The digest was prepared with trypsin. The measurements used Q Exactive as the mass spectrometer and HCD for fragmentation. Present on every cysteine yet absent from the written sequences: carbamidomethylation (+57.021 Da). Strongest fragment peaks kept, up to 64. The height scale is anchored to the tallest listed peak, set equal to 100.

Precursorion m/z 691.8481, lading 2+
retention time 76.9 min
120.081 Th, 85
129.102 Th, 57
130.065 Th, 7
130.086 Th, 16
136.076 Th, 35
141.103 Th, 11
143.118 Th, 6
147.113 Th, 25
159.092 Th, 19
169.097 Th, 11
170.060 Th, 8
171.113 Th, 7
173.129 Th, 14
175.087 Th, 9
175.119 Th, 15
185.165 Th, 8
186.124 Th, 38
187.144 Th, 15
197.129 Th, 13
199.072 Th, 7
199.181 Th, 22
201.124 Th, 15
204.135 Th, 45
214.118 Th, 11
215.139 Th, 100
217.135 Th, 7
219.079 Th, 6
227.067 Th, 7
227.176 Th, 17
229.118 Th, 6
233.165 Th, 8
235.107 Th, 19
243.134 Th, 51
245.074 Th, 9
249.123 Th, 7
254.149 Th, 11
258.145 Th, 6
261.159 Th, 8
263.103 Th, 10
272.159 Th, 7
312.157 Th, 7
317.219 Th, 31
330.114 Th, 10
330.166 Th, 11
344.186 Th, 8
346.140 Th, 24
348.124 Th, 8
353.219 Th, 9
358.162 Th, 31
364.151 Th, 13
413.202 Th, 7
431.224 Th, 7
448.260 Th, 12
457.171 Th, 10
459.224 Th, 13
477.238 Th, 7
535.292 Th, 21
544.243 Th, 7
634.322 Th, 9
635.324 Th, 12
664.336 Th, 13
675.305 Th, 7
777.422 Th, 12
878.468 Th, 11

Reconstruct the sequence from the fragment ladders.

The precursor at m/z 691.8481 with charge 2+ has a neutral mass of 1381.682 Da.

y ions, from the C-terminus, starting at water plus a proton (19.018):
y1 147.113: +128.095 = K
y2 204.135: +57.022 = G
y3 317.219: +113.084 = L/I
y4 448.260: +131.041 = M
y5 535.292: +87.032 = S
y6 664.336: +129.044 = E
y7 777.422: +113.086 = L/I
y8 878.468: +101.046 = T
From the final y ion to the full peptide (MH+): 504.22 = a gap of unknown composition

From the N-terminus, the b series, with one proton (1.007) as its origin:
b2 243.134: +242.127 = a gap that may be E + L/I, or K + N (this step gives no order)
b3 358.162: +115.028 = D

From b 358.162, y 878.468 and the neutral mass: 147.07 = F

That gives (242.127 Da)DFTLESMLGK; these steps do not settle the rest. Each L may be isoleucine.

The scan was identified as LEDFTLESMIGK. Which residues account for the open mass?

242.127 = LE (calculated 242.127)
Whole peptide: calculated 1381.680 Da, measured 1381.682.

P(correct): 99%
Peaks accounted for:
- immonium F, 120.081
- y_1-H2O, 129.102
- y_1-NH3, 130.086
- int IG-CO, 143.118
- y_1, 147.113
- int IG, 171.113
- y_2-H2O, 186.124
- y_2, 204.135
- a_2, 215.139
- int SM, 219.079
- int DF-CO, 235.107
- b_2, 243.134
- int FT, 249.123
- int DF, 263.103
- y_3, 317.219
- int ESM-H2O, 330.114
- a_3, 330.166
- int DFT-H2O, 346.140
- int ESM, 348.124
- b_3, 358.162
- int DFT, 364.151
- y_4, 448.260
- int DFTL, 477.238
- y_5, 535.292
- y_6, 664.336
- y_7, 777.422
- y_8, 878.468